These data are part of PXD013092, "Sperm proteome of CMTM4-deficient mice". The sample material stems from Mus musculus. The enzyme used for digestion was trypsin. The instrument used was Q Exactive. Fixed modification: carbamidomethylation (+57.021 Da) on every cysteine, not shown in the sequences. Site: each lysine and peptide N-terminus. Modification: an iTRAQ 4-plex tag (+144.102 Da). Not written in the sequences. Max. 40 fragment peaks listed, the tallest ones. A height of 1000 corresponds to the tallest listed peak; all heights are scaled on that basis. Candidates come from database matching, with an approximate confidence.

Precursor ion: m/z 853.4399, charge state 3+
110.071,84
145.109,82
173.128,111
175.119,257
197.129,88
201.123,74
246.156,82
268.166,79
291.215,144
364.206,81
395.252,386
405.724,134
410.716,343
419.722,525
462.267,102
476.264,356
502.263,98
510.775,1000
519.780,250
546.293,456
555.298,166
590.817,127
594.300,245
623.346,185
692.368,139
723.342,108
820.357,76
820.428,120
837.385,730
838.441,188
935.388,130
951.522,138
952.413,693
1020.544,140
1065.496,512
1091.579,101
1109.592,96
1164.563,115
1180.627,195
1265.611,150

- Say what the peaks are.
  y1 +R = 175.119, y2 +A = 246.156, y5 +SNF = 594.300, y6 +E = 723.342, y7 +N = 837.385, y8 +N[Deamidated] = 952.413, y9 +L = 1065.496, y10 +V = 1164.563, y11 +T = 1265.611, b2 +LH = 395.252, b4 +PM = 623.346, b6 +SQ = 838.441, b6++ = 419.722, b7 +L = 951.522, b7++ = 476.264, b8++ +S = 519.780, b9 +A = 1109.592, b9++ = 555.298, b10 +A = 1180.627, b10++ = 590.817, y7-NH3 = 820.357, y8-NH3 = 935.388, b5-H2O = 692.368, b6-H2O = 820.428, b6-H2O++ = 410.716, b8-H2O = 1020.544, b8-H2O++ = 510.775, b9-H2O = 1091.579, b9-H2O++ = 546.293, LS-CO internal = 173.128, LS internal = 201.123, imm. H = 110.071, intact tag = 145.109

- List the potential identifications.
  LHPMSQLSAAITVLN[Deamidated]NESNFAR, probability 0.98